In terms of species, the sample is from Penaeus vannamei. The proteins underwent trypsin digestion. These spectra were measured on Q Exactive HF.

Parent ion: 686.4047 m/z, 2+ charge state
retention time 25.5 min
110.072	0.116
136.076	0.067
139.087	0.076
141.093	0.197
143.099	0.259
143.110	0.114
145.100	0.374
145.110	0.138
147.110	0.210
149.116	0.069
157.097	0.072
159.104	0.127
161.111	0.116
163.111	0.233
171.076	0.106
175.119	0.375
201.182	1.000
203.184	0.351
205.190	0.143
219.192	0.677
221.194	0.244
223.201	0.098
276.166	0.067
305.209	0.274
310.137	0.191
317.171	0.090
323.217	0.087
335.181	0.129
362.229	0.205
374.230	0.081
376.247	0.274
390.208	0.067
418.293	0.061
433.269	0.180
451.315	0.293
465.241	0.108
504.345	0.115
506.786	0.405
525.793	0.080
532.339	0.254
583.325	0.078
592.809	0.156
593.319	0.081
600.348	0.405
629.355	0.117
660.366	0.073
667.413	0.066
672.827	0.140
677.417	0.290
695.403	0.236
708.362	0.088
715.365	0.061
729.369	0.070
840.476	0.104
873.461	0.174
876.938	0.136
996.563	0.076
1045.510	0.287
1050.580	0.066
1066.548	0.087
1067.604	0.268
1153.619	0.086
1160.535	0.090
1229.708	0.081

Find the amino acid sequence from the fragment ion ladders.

Charge 2+ and m/z 686.4047 put the neutral mass of the precursor at 1370.795 Da.

y-ion ladder, read starting at the C-terminus, from H2O plus a proton (19.018):
y1 451.315: +432.297 = K(+304.21)
y3 677.417: +226.102 = a gap, perhaps E + P
y4 840.476: +163.059 = Y
y 996.563: +156.087 = a gap, perhaps R, or G + V
MH+ - last y ion: 375.24 = A with the terminal +304.21

b ladder, read from the N-terminal end, beginning with a proton (1.007):
b1 376.247: +375.240 = A with the terminal +304.21
b2 433.269: +57.022 = G
b3 532.339: +99.070 = V
b4 695.403: +163.064 = Y
MH+ minus water minus the last b ion: 658.39 = residues not identified by this step

That gives (itraq8)-AGVY<226.102>K(itraq8); these steps do not settle the rest.

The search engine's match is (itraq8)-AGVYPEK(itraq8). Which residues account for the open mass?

226.102: PE, 226.095 by calculation
Its calculated mass is 1370.802 Da, and the precursor gives 1370.795.

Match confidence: 95%
Peaks accounted for: 136.076 = imm. Y | 305.209 = tag ion | 376.247 = b1 | 433.269 = b2 | 451.315 = y1 | 504.345 = a3 | 532.339 = b3 | 677.417 = y3 | 695.403 = b4 | 840.476 = y4 | 996.563 = y6